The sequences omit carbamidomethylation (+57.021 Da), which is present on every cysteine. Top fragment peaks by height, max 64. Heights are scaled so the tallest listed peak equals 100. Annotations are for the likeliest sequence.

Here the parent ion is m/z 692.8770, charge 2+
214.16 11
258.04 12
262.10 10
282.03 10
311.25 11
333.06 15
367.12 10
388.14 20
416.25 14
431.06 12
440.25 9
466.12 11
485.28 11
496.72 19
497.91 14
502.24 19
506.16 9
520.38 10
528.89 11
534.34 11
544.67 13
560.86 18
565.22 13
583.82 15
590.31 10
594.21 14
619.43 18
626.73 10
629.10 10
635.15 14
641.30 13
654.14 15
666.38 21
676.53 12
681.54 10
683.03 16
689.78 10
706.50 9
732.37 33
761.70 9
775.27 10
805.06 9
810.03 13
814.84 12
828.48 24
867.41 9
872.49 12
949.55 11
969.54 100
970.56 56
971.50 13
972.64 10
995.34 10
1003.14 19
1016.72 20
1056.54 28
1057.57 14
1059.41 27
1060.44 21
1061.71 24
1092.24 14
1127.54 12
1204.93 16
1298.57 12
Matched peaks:
| m/z | ion |
|---|---|
| 333.06 | y2+ |
| 775.27 | y6+ |
| 872.49 | y7+ |
| 969.54 | y8+ |
| 1056.54 | y9+ |
| 528.89 | y9++ |
| 1127.54 | y10+ |
| 258.04 | b3+ |
| 416.25 | b5+ |
| 311.25 | b4-H2O+ |
| 388.14 | a5+ or y6++ |
| 485.28 | y8++ or a6+ |
| 970.56 | y8+ iso1 |
| 1057.57 | y9+ iso1 |
Candidate: GVTASPPTDLIWK, 99%
Chemical formula: C64H101N15O19; Precursor mass error: -0.3 ppm; From protein: Lamin-B1 (LMNB1, P20700); Location: 504-516; Measured neutral mass: 1383.739 Da; Cleavage: one end was not made by the enzyme

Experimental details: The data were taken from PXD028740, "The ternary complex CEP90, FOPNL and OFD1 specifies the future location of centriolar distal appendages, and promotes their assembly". Species of origin: Homo sapiens. The protease here was trypsin. Mass spectrometer: Orbitrap Fusion. Fragmentation method: CID. Fragment tolerance: 0.5 m/z.